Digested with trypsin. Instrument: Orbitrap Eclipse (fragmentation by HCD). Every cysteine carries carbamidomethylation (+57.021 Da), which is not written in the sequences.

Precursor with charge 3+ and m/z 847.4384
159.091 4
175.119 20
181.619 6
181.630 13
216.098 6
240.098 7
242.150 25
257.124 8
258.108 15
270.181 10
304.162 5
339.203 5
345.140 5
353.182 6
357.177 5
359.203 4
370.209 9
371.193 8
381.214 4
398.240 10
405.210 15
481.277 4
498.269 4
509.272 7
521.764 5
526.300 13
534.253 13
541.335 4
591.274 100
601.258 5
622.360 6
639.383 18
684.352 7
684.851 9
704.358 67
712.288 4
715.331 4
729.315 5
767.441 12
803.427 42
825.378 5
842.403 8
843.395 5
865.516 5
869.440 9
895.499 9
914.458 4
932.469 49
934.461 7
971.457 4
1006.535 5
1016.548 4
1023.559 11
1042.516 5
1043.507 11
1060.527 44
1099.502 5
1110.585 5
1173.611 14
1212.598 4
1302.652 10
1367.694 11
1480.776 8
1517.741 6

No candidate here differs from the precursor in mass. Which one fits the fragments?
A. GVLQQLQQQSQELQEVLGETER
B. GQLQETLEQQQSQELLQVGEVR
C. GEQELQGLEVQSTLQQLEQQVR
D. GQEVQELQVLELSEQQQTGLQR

A - GVLQQLQQQSQELQEVLGETER. How many b and y ions does each candidate match? 22 for A, 1 for B, 1 for C and 1 for D.

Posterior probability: 0.99
Identified fragments:
175.12	y1
216.10	internal-QS
240.10	internal-QE-H2O
242.15	internal-LQ
257.12	internal-QQ
258.11	internal-QE
270.18	b3
304.16	y2
345.14	internal-SQE
353.18	internal-QEL-H2O
357.18	internal-QEV
370.21	internal-LQQ
371.19	internal-QEL
381.21	b4-NH3
398.24	b4
405.21	y3
498.27	internal-QQLQ
509.27	b5-NH3
521.76	y9-H2O++
526.30	b5
534.25	y4
591.27	y5
622.36	b6-NH3
639.38	b6
704.36	y6
767.44	b7
803.43	y7
895.50	b8
914.46	y8-H2O
932.47	y8
1006.54	b9-NH3
1023.56	b9
1042.52	y9-H2O
1043.51	y9-NH3
1060.53	y9
1110.59	b10
1173.61	y10
1302.65	y11
1367.69	b12
1480.78	b13
1517.74	y13